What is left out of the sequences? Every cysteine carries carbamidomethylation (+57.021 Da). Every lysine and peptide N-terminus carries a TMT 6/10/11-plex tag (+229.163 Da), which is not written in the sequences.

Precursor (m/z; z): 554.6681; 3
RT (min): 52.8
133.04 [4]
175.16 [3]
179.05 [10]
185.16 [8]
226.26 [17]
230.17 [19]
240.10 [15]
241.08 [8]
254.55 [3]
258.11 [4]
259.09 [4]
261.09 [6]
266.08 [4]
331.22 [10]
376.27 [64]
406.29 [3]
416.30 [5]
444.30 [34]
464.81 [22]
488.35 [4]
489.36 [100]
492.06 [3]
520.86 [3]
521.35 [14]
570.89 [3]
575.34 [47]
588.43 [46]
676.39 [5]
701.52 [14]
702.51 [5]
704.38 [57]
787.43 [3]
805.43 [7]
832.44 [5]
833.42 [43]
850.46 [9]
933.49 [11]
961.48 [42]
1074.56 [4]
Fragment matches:
y1+ +K: 376.27
y2+ +L: 489.36
y3+ +V: 588.43
b1+ +T: 331.22
b2+ +I: 444.30
b3+ +M: 575.34
b4+ +E: 704.38
b5+ +E: 833.42
b6+ +Q: 961.48
b7+ +L: 1074.56
a2+: 416.30
a4+: 676.39
a5+: 805.43
a6+: 933.49
int(EQ-H2O): 240.10
int(EE-H2O): 241.08
int(EQ): 258.11
int(EE): 259.09
int(ME): 261.09
cleaved tag: 230.17
Putative peptide: TIMEEQLVLK (high)
Modifications: only the fixed ones
Error: -0.9 ppm
Intensity explained: 80%
Backbone bonds with an ion: 9 of 9
Protein's organism: Homo sapiens

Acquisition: The biological source of the sample is Homo sapiens. Recorded for this sample: strain: SaOS-2; material: osteosarcoma cells; tmt mix: MST4 overexpression and empty vector control, three replicates each. The peptides result from digestion with trypsin. Measured on Orbitrap Fusion (HCD).